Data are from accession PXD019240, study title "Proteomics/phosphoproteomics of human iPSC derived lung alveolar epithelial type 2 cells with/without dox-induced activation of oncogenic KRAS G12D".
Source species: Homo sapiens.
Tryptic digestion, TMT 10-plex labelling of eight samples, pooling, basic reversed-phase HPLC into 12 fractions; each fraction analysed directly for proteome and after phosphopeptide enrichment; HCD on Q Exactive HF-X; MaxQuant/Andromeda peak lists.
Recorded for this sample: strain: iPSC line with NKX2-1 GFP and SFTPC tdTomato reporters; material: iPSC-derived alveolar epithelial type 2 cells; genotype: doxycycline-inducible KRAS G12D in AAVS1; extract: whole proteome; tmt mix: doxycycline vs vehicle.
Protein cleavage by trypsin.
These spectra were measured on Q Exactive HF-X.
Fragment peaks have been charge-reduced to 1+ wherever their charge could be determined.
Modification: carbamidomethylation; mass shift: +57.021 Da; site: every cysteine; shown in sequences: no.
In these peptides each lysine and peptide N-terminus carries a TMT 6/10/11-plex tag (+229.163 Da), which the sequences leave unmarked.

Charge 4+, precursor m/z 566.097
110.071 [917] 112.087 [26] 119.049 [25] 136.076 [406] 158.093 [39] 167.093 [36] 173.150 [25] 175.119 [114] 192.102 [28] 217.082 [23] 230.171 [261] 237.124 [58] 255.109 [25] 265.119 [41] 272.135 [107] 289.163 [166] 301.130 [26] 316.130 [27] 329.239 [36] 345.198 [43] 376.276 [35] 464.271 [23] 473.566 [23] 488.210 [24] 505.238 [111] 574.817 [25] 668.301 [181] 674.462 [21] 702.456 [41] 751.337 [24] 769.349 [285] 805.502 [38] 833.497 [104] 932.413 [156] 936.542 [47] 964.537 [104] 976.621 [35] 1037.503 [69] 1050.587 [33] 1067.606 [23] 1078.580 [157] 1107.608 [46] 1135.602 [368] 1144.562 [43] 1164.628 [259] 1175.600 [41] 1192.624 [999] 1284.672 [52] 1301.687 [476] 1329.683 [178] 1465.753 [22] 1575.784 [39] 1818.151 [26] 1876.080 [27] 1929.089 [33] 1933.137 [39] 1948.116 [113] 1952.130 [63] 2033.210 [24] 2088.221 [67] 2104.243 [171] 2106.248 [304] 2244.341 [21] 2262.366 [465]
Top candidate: VIENQKDENKK
Certainty: probable
Other candidates: none
Mods: only the fixed ones; Elemental formula: C88[13C]16H177N21[15N]4O29; Cleavages seen: 3 of 10; Source protein: Coiled-coil domain-containing protein 14 (CCDC14, Q49A88); Protein positions: 558-568
Explained peaks:
230.171	whole tag
329.239	b1
376.276	y1
976.621	y4
1933.137	y10